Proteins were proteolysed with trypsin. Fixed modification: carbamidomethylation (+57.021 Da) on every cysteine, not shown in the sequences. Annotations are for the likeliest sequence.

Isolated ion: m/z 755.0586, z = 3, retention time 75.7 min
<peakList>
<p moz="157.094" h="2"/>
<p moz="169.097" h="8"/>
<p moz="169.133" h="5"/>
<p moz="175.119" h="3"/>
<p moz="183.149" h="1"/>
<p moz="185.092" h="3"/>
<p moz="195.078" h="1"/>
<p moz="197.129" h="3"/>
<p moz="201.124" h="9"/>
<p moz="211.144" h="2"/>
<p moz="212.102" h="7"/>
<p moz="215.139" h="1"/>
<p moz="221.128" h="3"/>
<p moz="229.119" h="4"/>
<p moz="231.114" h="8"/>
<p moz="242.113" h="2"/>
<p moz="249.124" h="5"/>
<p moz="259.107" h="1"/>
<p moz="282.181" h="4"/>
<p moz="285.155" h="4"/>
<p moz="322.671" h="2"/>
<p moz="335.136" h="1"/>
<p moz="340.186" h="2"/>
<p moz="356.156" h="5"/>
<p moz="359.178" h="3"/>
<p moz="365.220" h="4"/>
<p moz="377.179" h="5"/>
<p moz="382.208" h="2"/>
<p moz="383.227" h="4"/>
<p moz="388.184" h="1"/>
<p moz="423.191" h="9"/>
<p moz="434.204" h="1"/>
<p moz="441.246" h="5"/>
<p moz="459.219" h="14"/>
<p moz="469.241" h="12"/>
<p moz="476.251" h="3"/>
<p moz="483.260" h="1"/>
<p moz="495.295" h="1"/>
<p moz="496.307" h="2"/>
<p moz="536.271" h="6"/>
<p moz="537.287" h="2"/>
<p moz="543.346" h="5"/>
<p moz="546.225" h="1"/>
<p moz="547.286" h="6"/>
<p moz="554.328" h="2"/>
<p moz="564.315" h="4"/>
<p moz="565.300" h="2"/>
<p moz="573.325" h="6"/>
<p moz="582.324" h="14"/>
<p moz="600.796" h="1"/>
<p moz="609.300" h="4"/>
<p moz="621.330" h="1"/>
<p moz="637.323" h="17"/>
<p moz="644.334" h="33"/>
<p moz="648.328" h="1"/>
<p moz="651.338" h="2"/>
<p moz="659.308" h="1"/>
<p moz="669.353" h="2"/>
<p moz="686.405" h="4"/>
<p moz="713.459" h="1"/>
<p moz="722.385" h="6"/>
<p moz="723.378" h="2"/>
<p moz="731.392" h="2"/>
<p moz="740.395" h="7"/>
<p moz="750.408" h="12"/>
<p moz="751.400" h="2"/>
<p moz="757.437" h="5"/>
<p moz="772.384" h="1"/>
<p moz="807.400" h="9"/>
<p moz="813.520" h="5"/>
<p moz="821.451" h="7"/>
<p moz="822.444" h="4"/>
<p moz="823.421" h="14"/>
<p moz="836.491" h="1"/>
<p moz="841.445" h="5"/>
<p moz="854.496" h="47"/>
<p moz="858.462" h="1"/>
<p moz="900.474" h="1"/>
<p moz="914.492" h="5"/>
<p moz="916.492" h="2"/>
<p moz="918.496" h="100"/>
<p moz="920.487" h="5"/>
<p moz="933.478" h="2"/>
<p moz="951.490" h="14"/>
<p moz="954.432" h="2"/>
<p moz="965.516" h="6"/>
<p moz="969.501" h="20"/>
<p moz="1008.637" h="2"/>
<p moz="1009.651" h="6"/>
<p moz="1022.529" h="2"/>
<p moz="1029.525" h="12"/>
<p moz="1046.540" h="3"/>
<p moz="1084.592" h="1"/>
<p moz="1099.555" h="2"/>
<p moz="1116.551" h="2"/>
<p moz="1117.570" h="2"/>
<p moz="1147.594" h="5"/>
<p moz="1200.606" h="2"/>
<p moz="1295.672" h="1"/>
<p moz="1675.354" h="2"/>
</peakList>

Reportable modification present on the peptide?
Modified: yes (oxidation on M19).

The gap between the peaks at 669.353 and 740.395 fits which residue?
The separation is 71.042, consistent with alanine (A) at residue mass 71.037.

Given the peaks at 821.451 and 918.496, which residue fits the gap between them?
With a residue mass of 97.053, proline (P) matches the gap of 97.045.

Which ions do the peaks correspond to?
- 157.094: a2
- 169.097: PA internal
- 185.092: b2
- 197.129: LT-18 internal
- 201.124: LS internal
- 212.102: y3^2
- 215.139: LT internal
- 221.128: FT-28 internal
- 231.114: FT-18 internal
- 249.124: FT internal
- 282.181: PAL internal
- 285.155: NGL internal
- 356.156: b4
- 382.208: PNGL internal
- 383.227: PALT internal
- 388.184: SATQ internal
- 423.191: y3
- 441.246: a5
- 469.241: b5
- 495.295: PNGLL internal
- 536.271: y4
- 554.328: a6
- 564.315: b6-18
- 565.300: b6-17
- 573.325: y5-64
- 582.324: b6
- 637.323: y5
- 651.338: b7-18
- 669.353: b7
- 686.405: y6-64
- 722.385: b8-18
- 740.395: b8
- 750.408: y6
- 821.451: y7
- 823.421: b9-18
- 841.445: b9
- 854.496: y8-64
- 918.496: y8
- 951.490: b10-18
- 969.501: b10
- 1029.525: y9-17
- 1099.555: b11-17
- 1147.594: y10

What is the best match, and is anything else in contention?
SPNGLLSATQFTQPALTLM[Oxidation]EK (confident, 98%)
Likely co-fragmented peptide: DLYGNIVMSGGTTM[Oxidation]YPGLSDR [z=3] - y1 175.119, b2 229.119, y3 377.179, y5 547.286, y6 644.334, y7 807.400, y8 954.432